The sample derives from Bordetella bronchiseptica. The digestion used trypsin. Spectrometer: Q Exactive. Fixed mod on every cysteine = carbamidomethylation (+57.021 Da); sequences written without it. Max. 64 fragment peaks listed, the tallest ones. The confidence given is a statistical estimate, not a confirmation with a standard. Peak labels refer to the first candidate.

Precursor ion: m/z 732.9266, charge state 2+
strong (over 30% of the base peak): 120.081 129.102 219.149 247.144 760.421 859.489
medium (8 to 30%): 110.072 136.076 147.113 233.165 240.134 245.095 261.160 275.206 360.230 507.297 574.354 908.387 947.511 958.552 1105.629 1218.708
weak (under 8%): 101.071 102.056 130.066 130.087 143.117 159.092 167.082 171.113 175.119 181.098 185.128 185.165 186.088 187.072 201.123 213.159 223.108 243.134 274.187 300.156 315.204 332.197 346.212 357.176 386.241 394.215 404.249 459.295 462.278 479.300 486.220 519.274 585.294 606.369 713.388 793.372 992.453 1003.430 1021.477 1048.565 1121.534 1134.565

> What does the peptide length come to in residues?
A total of 13 residues.

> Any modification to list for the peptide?
No reportable modification.

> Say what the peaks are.
147.113,y(1)+
275.206,y(2)+
404.249,y(3)+
574.354,y(5)+
760.421,y(7)+
859.489,y(8)+
958.552,y(9)+
1105.629,y(10)+
1218.708,y(11)+
247.144,b(2)+
360.230,b(3)+
507.297,b(4)+
606.369,b(5)+
129.102,y(1)-H2O+
130.087,y(1)-NH3+
386.241,y(3)-H2O+
219.149,a(2)+
479.300,a(4)+
143.117,int GI-CO
171.113,int GI
185.165,int VL-CO
187.072,int GE
213.159,int VL
233.165,int LF-CO
243.134,int IE
261.160,int LF
300.156,int EGI
346.212,int FVV
357.176,int GEGI
459.295,int VLFV
102.056,immonium E
120.081,immonium F

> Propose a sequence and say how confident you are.
1. FVLFVVGEGIEKK (confident, 99%)

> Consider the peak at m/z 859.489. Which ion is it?
Assignment for m/z 859.489: y(8)+, i.e. the last 8 residues (VGEGIEKK), charge 1+.